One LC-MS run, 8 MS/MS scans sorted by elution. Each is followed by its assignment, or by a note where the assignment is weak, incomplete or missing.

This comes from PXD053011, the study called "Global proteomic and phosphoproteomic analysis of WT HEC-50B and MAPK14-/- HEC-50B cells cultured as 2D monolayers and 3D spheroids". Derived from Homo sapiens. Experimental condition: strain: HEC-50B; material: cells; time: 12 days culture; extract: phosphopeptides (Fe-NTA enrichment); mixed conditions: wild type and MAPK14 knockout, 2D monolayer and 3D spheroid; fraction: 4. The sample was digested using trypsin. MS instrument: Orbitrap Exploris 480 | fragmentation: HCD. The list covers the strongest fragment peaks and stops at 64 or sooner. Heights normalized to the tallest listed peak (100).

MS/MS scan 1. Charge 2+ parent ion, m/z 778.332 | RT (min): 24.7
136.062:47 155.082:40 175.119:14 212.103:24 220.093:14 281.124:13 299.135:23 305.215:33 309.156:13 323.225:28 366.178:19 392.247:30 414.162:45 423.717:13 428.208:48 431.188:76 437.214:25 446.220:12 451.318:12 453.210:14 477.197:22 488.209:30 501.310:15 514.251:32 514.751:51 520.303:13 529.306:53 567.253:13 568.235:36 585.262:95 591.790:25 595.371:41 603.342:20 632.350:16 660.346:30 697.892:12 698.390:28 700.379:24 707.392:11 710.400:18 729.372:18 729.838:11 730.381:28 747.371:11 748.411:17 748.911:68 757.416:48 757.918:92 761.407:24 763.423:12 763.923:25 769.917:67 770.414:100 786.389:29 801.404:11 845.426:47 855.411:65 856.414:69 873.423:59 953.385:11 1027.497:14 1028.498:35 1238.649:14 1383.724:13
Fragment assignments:
- 212.103: internal GPG
- 220.093: y2
- 299.135: internal PGGS
- 305.215: whole tag
- 309.156: internal PGPG
- 366.178: internal PGPGG
- 392.247: b1
- 414.162: y5-NH3
- 431.188: y5
- 437.214: b6-H3PO4++
- 453.210: internal PGPGGS
- 477.197: b6-H2O++
- 488.209: y6
- 501.310: a2
- 514.251: b8-H3PO4++
- 529.306: b2
- 567.253: y7-H2O
- 568.235: y7-NH3
- 585.262: y7
- 632.350: a3
- 660.346: b3
- 729.372: b4-H2O
- 747.371: b4
- 786.389: b5-H2O
- 873.423: b6-H3PO4
- 953.385: b6-H2O
- 1027.497: b8-H3PO4
Putative peptide: [TMTpro]-SHMSGS[Phospho]PGPGGSN
Assignment confidence: strong
Could also be: [TMTpro]-SHMS[Phospho]GSPGPGGSN - very weak

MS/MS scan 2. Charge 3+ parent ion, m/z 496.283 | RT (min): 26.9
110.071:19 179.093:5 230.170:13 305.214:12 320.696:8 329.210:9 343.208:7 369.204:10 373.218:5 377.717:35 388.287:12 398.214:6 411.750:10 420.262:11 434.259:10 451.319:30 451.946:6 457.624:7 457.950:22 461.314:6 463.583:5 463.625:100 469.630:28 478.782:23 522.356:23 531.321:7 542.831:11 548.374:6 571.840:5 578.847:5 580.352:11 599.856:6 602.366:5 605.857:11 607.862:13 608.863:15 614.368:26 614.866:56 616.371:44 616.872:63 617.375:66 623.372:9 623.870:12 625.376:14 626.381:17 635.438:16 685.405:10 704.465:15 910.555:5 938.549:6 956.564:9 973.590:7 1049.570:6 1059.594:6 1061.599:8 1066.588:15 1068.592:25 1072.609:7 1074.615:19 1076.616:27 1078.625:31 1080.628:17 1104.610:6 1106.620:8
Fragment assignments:
- 110.071: immonium H
- 305.214: whole tag
- 343.208: b3++
- 377.717: b4-H3PO4++
- 434.259: b5-H3PO4++
- 451.319: y1
- 461.314: b1
- 463.625: precursor-H3PO4+++
- 522.356: y2
- 531.321: b2-NH3
- 635.438: y3
- 685.405: b3
- 704.465: y4-H3PO4
- 938.549: b6-H3PO4
Putative peptide: [TMTpro]-RSHS[Phospho]LAK[TMTpro]
Assignment confidence: very strong

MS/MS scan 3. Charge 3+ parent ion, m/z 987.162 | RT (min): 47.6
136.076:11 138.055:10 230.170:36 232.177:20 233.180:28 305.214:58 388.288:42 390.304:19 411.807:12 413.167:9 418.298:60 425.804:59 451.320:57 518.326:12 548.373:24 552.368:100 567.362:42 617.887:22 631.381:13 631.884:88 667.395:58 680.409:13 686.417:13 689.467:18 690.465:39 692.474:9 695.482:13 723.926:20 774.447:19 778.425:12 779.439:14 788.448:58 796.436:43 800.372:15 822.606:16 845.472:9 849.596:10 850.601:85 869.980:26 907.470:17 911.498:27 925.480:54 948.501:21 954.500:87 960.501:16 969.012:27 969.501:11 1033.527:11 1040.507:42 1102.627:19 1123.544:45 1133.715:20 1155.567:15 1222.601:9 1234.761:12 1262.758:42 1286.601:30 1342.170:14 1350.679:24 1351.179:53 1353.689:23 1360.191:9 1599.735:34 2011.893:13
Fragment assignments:
- 136.076: immonium Y
- 305.214: whole tag
- 390.304: a1
- 413.167: internal PGEE
- 418.298: b1
- 425.804: b2++
- 451.320: y1
- 552.368: y2
- 567.362: b5++
- 631.884: b6++
- 667.395: y3
- 680.409: b7++
- 723.926: b8++
- 778.425: y4-H2O
- 779.439: b9-H2O++
- 788.448: b9++
- 796.436: y4
- 800.372: y11-H3PO4++
- 822.606: a2
- 850.601: b2
- 869.980: b10++
- 907.470: y5-H2O
- 911.498: b11-H3PO4++
- 925.480: y5
- 954.500: precursor-H3PO4+++
- 969.012: b12-H3PO4++
- 1033.527: b13-H3PO4++
- 1040.507: y6
- 1123.544: y7-H3PO4
- 1133.715: b5
- 1155.567: b15-H3PO4++
- 1222.601: y16-H3PO4++
- 1234.761: a6
- 1262.758: b6
- 1286.601: y8-H3PO4
- 1599.735: y11-H3PO4
- 2011.893: y15-H3PO4
Putative peptide: [TMTpro]-LK[TMTpro]PGEEPSEYT[Phospho]DEEDTK[TMTpro]
Assignment confidence: very strong

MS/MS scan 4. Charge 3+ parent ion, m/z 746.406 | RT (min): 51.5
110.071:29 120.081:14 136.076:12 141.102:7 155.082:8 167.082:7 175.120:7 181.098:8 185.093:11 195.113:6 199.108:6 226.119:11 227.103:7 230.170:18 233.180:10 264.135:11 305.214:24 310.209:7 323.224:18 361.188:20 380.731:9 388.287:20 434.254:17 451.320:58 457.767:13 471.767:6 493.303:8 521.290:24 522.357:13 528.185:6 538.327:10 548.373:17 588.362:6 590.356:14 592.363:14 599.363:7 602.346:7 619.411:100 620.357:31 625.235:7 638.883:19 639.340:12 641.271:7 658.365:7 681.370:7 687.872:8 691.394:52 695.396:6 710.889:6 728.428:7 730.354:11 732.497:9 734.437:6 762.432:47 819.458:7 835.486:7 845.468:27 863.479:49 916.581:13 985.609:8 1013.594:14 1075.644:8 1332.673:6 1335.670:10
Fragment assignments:
- 167.082: internal PS-H2O
- 181.098: internal TP-H2O
- 185.093: internal PS
- 195.113: internal PP
- 199.108: internal TP
- 305.214: whole tag
- 310.209: y3++
- 434.254: b1
- 451.320: y1
- 521.290: b2
- 522.357: y2
- 590.356: y9-H3PO4++
- 592.363: a3
- 602.346: b3-H2O
- 619.411: y3
- 620.357: b3
- 638.883: y10-H3PO4++
- 639.340: y9++
- 687.872: y10++
- 691.394: b4
- 732.497: y4
- 734.437: a5
- 762.432: b5
- 835.486: a6
- 845.468: b6-H2O
- 863.479: b6
- 916.581: y6
- 985.609: y7-H3PO4
Putative peptide: [TMTpro]-ESVAATPPPS[Phospho]PSLPAK[TMTpro]
Assignment confidence: very strong

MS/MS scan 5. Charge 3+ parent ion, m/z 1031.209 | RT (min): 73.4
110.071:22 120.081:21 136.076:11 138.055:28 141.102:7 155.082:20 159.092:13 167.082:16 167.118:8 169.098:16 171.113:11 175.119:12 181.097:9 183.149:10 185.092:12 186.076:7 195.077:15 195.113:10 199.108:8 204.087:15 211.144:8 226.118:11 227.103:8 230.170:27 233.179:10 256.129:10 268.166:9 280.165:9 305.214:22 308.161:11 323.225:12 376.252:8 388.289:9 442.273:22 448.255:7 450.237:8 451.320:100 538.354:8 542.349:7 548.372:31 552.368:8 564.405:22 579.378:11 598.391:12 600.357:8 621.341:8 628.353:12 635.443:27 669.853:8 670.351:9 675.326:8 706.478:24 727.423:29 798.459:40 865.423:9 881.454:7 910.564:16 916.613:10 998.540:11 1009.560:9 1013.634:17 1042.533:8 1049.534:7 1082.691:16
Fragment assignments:
- 110.071: immonium H
- 136.076: immonium Y
- 141.102: internal AP-CO
- 155.082: internal PG
- 159.092: immonium W
- 169.098: internal AP
- 171.113: internal VA
- 181.097: internal TP-H2O
- 183.149: internal PI-CO
- 199.108: internal TP
- 211.144: internal PI
- 226.118: internal APG
- 256.129: internal TPG
- 268.166: internal VAP
- 305.214: whole tag
- 442.273: b1
- 448.255: b5++
- 451.320: y1
- 564.405: y2
- 600.357: a2
- 628.353: b2
- 635.443: y3
- 669.853: b10-H2O++
- 670.351: b10-H2O++ M+1
- 706.478: y4
- 727.423: b3
- 798.459: b4
- 916.613: y6
- 1009.560: b7
- 1082.691: y8-H3PO4
Putative peptide: [TMTpro]-HWVAPGGPYSAETPGVPS[Phospho]PIAALK[TMTpro] picked at isotope +1
Assignment confidence: moderate
Could also be: [TMTpro]-HWVAPGGPYS[Phospho]AETPGVPSPIAALK[TMTpro] picked at isotope +1 - very weak

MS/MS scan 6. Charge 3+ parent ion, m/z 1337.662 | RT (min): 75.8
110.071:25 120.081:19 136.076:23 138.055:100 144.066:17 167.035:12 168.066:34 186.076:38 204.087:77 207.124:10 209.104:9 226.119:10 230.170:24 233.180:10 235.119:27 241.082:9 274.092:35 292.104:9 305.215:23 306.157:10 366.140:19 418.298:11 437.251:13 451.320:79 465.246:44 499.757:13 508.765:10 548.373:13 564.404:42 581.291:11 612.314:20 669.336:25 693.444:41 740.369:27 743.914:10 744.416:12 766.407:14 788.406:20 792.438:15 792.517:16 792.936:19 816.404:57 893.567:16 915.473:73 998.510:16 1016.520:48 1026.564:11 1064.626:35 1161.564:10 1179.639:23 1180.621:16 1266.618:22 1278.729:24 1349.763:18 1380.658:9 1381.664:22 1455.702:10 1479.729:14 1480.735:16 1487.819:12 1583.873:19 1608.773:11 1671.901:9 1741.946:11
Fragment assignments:
- 110.071: immonium H
- 120.081: immonium F
- 136.076: immonium Y
- 207.124: internal PH-CO
- 209.104: internal HA
- 235.119: internal PH
- 305.215: whole tag
- 306.157: internal PHA
- 437.251: a1
- 451.320: y1
- 465.246: b1
- 564.404: y2
- 612.314: b2
- 669.336: b3
- 693.444: y3
- 743.914: y11++
- 744.416: y11++ M+1
- 788.406: a4
- 792.438: y12++
- 792.517: y4
- 792.936: y12++ M+1
- 816.404: b4
- 893.567: y5
- 915.473: b5
- 998.510: b6-H2O
- 1016.520: b6
- 1064.626: y7
- 1161.564: b7-H2O
- 1266.618: b8
- 1278.729: y9
- 1349.763: y10
- 1380.658: b9
- 1381.664: b9 M+1
- 1479.729: b10
- 1480.735: b10 M+1
- 1583.873: y12
- 1608.773: b11
- 1741.946: y14
Putative peptide: [TMTpro]-C[Carbamidomethyl]FGFVTYSNVEEADAAMAASPHAVDGNTVELK[TMTpro] picked at isotope +2
Assignment confidence: very strong

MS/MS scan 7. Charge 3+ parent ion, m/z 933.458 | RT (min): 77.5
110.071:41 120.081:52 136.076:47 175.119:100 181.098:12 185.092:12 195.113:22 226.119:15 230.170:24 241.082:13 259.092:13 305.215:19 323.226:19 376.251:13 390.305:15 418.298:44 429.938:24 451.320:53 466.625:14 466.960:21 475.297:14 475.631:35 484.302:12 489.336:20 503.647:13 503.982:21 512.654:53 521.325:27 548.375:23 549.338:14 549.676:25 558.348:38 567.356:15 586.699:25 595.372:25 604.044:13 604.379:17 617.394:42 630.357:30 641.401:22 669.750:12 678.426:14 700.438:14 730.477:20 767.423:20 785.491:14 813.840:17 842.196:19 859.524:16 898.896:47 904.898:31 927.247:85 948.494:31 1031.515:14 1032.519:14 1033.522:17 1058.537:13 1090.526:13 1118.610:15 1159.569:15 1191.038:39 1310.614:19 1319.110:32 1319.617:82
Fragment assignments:
- 175.119: y1
- 305.215: whole tag
- 390.305: a1
- 418.298: b1
- 489.336: b2
- 617.394: b3
- 630.357: y5
- 730.477: b4
- 859.524: b5
- 1031.515: y9
- 1032.519: y9 M+1
- 1033.522: y9 M+2
- 1159.569: y10
- 1191.038: y20++
Putative peptide: [TMTpro]-IAQLEEELEEEQGNTELINDR + a sodium ion in place of a proton (+21.982 Da) (site open)
Assignment confidence: strong

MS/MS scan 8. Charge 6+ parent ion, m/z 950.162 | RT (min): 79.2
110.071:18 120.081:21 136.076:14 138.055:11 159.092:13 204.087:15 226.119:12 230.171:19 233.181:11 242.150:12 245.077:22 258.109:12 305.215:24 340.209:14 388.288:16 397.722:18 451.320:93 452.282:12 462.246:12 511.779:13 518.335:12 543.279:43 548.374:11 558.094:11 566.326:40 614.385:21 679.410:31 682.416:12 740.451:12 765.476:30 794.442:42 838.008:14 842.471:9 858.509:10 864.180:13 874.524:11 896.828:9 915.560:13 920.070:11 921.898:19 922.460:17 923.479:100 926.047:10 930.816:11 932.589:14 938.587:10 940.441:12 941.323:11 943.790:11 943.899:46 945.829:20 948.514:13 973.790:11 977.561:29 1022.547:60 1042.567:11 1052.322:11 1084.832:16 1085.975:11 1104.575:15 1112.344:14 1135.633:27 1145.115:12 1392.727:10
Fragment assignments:
- 110.071: immonium H
- 120.081: immonium F
- 159.092: immonium W
- 242.150: internal LQ
- 245.077: internal DE
- 258.109: internal QE
- 305.215: whole tag
- 451.320: y1
- 452.282: b1
- 566.326: b2
- 679.410: b3
- 765.476: y4
- 794.442: b4
- 838.008: y10-H3PO4++
- 896.828: y16+++
- 923.479: b5
- 977.561: y6
- 1022.547: b6
- 1135.633: b7
- 1392.727: b9
Putative peptide: [TMTpro]-FNIDEVLQEWEAEHGK[TMTpro]EETNGPSNQK[TMTpro]PVK[TMTpro]S[Phospho]PDNSIK[TMTpro] picked at isotope +1
Assignment confidence: weak
Could also be: [TMTpro]-FNIDEVLQEWEAEHGK[TMTpro]EET[Phospho]N[Deamidated]GPSNQK[TMTpro]PVK[TMTpro]SPDNSIK[TMTpro] - very weak